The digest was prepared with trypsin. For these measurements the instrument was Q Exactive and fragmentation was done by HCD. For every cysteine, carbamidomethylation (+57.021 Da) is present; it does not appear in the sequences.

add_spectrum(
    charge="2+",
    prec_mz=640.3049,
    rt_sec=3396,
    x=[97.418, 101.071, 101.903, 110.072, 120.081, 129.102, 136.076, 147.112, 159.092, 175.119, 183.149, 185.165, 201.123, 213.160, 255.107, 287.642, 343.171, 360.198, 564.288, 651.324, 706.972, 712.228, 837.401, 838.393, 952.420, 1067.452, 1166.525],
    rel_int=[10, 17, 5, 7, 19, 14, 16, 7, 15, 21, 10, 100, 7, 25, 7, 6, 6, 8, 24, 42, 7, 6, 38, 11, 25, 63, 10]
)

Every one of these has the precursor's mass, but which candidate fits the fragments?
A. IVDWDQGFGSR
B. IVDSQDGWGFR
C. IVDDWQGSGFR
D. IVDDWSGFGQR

(D)
Totals of matched b and y ions: 6 for A, 5 for B, 7 for C and 9 for D.

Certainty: very strong
Identified fragments: 101.07 is immonium Q; 120.08 is immonium F; 159.09 is immonium W; 175.12 is y1; 185.17 is a2; 213.16 is b2; 343.17 is y3-NH3; 360.20 is y3; 564.29 is y5; 651.32 is y6; 837.40 is y7; 952.42 is y8; 1067.45 is y9; 1166.53 is y10